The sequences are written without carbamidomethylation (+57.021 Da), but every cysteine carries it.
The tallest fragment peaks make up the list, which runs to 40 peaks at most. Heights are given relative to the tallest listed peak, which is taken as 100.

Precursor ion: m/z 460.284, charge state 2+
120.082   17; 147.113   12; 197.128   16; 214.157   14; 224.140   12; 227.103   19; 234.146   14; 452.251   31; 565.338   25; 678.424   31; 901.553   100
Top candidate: QLLLFASK 0.99
Formula: C44H74N10O11; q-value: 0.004; Protein match: ATP-dependent RNA helicase A (DHX9, Q08211); Precursor neutral mass: 918.553 Da; Residues the ladder does not order: Q1-L2, F5-A6
Identified fragments: 120.082 (Imm-F) | 147.113 (y1) | 214.157 (a2) | 224.140 (b2-H2O) | 234.146 (y2) | 452.251 (y4) | 565.338 (y5) | 678.424 (y6)

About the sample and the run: Sample: Homo sapiens. Sample conditions: strain: HEK293T; material: cell lysate immunoprecipitate; genotype: overexpression of tagged ZMYND8, ubiquitin and SPOP. Protease: trypsin. The mass spectrometer used for acquisition was LTQ Orbitrap Elite. Peaks come from MaxQuant's processed lists, in which most multiply charged fragments are given as 1+.